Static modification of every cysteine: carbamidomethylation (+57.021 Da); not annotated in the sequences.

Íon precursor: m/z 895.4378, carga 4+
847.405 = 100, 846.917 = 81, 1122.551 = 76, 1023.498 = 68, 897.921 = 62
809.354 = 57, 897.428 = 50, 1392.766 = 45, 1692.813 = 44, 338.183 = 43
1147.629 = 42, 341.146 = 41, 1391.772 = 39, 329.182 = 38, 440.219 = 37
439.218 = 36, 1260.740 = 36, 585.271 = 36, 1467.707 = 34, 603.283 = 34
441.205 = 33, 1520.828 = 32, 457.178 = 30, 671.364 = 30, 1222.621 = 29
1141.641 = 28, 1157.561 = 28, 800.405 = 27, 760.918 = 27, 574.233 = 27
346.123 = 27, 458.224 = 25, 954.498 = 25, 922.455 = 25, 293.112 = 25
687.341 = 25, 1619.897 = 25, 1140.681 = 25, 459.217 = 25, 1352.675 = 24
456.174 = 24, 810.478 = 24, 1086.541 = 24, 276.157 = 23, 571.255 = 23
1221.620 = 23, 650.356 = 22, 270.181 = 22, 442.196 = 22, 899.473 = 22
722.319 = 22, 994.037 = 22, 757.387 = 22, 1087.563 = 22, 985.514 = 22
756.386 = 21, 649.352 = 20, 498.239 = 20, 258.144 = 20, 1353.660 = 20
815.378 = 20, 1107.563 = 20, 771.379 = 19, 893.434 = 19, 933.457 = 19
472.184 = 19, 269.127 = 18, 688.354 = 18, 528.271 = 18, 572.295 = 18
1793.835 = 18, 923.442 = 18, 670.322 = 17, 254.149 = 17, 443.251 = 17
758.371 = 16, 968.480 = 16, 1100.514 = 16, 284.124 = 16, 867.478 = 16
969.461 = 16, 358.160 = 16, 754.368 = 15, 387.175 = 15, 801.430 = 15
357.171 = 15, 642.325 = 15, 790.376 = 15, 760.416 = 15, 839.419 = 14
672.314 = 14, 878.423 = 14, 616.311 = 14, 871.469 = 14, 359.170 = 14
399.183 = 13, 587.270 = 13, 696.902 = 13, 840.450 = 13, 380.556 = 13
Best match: SQIELNATELDTEDLITPQDMVVTLSHSGYMK
Certainty: 0.90
Theoretical neutral mass: 3577.7168 Da; Intensity explained: 39%; Cleavages seen: 15 of 31; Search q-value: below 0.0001; Organism: Cupriavidus metallidurans; Precursor neutral mass: 3577.722 Da
Peak identities:
- 329.182: b3
- 338.183: internal LSH
- 341.146: internal PQD
- 346.123: internal DTE
- 358.160: internal ELD
- 440.219: b4-H2O
- 441.205: b4-NH3
- 442.196: internal TPQD
- 443.251: internal DLIT
- 458.224: b4
- 472.184: internal PQDM
- 498.239: y4
- 571.255: internal PQDMV
- 585.271: y5
- 670.322: internal PQDMVV
- 722.319: y6
- 756.386: b7
- 809.354: y7
- 839.419: b8-H2O
- 846.917: y15++
- 897.428: y16++
- 922.455: y8
- 968.480: b9-H2O
- 969.461: b9-NH3
- 1023.498: y9
- 1122.551: y10
- 1221.620: y11
- 1222.621: y11 13C
- 1352.675: y12
- 1467.707: y13
- 1692.813: y15
- 1793.835: y16
Probable co-eluting peptide: GIVQMLDLLRPIYEK, 2+, precursor 894.51. Ions: b3 270.181, y2 276.157, y3 439.218, y5 649.352, b7 757.387

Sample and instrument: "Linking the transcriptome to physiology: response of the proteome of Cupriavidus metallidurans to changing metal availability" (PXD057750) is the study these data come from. Derived from Cupriavidus metallidurans CH34. Sample conditions: medium: Tris-buffered mineral salt medium with sodium gluconate. The peptides result from digestion with trypsin. Instrument: Orbitrap Exploris 480, HCD.